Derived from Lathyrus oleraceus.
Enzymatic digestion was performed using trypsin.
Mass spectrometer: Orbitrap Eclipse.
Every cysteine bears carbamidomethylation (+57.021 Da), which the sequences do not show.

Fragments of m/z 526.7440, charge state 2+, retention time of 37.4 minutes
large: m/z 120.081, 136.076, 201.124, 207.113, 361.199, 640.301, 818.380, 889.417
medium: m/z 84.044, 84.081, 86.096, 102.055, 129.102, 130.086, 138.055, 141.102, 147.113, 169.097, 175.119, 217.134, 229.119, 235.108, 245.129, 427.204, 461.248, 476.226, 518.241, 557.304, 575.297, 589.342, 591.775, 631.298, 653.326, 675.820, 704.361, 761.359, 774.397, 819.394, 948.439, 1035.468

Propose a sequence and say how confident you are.
YAGGEVDWR (prob. 99%)

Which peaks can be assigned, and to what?
84.044 = imm. E-H2O, 102.055 = imm. E, 136.076 = imm. Y, 175.119 = y1, 207.113 = a2, 235.108 = b2, 361.199 = y2, 476.226 = y3, 575.297 = y4, 761.359 = y6, 818.380 = y7, 889.417 = y8
Apparently also in the isolation window: DIAPFSEDDKNATR [z=3] - 229.119 = b2, 461.248 = y4, 589.342 = y5, 819.394 = y7, 948.439 = y8, 1035.468 = y9